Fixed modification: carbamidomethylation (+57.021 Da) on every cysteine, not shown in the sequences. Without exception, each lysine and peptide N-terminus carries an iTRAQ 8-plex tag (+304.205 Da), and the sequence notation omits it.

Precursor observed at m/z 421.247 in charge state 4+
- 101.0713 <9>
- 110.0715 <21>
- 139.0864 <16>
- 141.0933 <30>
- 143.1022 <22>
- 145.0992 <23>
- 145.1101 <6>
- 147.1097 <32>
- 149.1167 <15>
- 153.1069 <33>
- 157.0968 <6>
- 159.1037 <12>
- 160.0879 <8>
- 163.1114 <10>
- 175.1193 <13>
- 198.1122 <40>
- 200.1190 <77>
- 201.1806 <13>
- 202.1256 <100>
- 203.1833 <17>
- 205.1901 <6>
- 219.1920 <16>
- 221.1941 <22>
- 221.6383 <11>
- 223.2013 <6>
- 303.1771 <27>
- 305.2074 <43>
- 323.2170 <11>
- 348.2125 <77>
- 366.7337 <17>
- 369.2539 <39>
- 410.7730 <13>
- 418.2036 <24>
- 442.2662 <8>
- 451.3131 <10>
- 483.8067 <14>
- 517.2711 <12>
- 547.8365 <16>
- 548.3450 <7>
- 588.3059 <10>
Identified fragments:
ion	m/z
imm. Q	101.0713
y1	175.1193
y3	303.1771
b1^2+	369.2539
b2-H2O^2+	410.7730
y4	418.2036
b3^2+	483.8067
y5	517.2711
b4^2+	547.8365
y6	588.3059
Best candidate: KTQQAVDAGR (prob. 0.99)
Elemental formula: C57[13C]14H124N22[15N]2O22; Monoisotopic mass: 1680.9732 Da; Cleavages seen: 7 of 9; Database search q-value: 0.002; Organism: Penaeus vannamei; Order taken from the database: T2-Q3, A8-G9

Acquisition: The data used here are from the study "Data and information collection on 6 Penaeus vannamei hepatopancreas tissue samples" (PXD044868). Species sampled: Penaeus vannamei. Conditions of this sample: material: hepatopancreas; treatment: white spot syndrome virus infection; time: 12 h post infection. The digest was prepared with trypsin. The mass spectrometer was Q Exactive HF.